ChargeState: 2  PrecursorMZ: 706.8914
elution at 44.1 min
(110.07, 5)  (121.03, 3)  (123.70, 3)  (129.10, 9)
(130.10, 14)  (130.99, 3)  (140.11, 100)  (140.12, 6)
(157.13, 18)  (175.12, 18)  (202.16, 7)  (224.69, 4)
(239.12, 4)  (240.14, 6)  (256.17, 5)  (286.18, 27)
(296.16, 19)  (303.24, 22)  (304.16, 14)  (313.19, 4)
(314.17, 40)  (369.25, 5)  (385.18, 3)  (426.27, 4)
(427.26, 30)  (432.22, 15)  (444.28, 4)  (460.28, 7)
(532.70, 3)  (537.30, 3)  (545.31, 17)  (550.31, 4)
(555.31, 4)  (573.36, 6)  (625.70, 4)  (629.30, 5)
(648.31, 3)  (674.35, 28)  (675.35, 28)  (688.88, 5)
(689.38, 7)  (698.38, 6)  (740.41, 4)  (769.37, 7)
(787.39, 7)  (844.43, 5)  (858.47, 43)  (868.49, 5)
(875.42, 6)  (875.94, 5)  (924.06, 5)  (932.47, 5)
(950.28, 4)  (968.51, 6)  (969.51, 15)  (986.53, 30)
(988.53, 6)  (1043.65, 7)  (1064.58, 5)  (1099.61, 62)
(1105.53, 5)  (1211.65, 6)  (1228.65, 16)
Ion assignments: y1+ +R = 175.12 | y2+ +E = 304.16 | y3+ +Q = 432.22 | y4+ +L = 545.31 | y5+ +E = 674.35 | y6+ +K(+56.03) = 858.47 | y7+ +Q = 986.53 | y8+ +L = 1099.61 | y8++ = 550.31 | y9+ +E = 1228.65 | b2+ +K(+56.03)E = 314.17 | b3+ +L = 427.26 | b4+ +Q = 555.31 | b6+ +K(+56.03)E = 868.49 | y7-H2O+ = 968.51 | y7-NH3+ = 969.51 | y9-NH3+ = 1211.65 | b2-H2O+ = 296.16 | b4-H2O+ = 537.30 | a1+ = 157.13 | a2+ = 286.18 | parent-NH3++ = 698.38 | int QK(+56.03) = 313.19 | int LQK(+56.03) = 426.27
Putative IDs: {"K(+56.03)ELQK(+56.03)ELQER": 0.90}
Mods: propionylation on K1 and propionylation on K5; Explained intensity: 56%; Cleavages seen: 9 of 9; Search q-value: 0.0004; Protein: eIF5-mimic protein 1 (BZW2, Q9Y6E2); Position in protein: 256-265

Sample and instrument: Organism of origin: Homo sapiens. The sample: run type: blank. Protein cleavage by trypsin. Acquisition details: instrument Q Exactive HF, fragmentation HCD.